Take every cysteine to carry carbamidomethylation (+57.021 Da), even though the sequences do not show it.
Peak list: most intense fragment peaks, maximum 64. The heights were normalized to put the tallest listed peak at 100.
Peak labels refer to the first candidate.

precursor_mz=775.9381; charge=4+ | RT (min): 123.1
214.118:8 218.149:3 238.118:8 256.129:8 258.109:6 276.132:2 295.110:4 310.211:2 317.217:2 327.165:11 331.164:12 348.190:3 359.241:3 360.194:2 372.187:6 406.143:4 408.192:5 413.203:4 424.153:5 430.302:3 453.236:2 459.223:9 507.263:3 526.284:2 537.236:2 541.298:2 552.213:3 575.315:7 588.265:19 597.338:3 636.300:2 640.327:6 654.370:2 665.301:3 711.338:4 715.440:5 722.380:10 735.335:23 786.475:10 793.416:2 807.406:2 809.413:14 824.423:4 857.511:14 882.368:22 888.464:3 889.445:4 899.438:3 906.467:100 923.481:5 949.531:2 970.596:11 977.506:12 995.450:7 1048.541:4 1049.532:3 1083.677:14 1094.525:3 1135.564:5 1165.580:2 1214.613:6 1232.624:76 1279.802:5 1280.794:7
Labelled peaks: 218.15 -> y2 +AK; 317.22 -> y3 +V; 430.30 -> y4 +L; 715.44 -> y7 +DAV; 786.48 -> y8 +A; 857.51 -> y9 +A; 970.60 -> y10 +L; 1083.68 -> y11 +L; 1279.80 -> y13 +PV; 214.12 -> b2 +NV; 372.19 -> b4 +GT; 711.34 -> b8; 824.42 -> b9 +L; 923.48 -> b10 +V; 807.41 -> b9-NH3; 906.47 -> b10-NH3; 1165.58 -> b13-NH3; 238.12 -> int(GTP-H2O); 256.13 -> int(GTP); 258.11 -> int(AAD); 310.21 -> int(PVL); 327.17 -> int(GTPA); 413.20 -> int(PISD); 526.28 -> int(PISDL); 640.33 -> int(PISDLN)
Putative peptide: NVGTPAGNLVTASPISDLNPVLLAADAVLVAK
Confidence in the match: 0.90
Modified residues: none
Chemical formula: C138H234N36O44
Bond coverage: 14 of 31
Taxon: Sordaria macrospora
Residues whose order the peaks leave open: N1-V2, G3-T4, P5-N8, T11-N19, P20-V21, D26-V28, A31-K32
Further peaks fit a co-eluting peptide: LAFQEFM[Oxidation]IVPSAAPSFSEALR, charge 3, m/z 776.40; its peaks: 359.24 -> y3; 575.32 -> y5; 722.38 -> y6; 809.41 -> y7; 977.51 -> y9; 1048.54 -> y10; 1232.62 -> y12

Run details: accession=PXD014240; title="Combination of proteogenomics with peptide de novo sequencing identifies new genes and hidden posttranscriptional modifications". Species sampled: Sordaria macrospora. Sample conditions: strain: R19027 (wild type); genotype: wild type; genome: PRJNA391581; material: mycelium; time: 7 days; medium: BMM liquid medium; method: trypsin digestion, pH 8. Digestion: trypsin.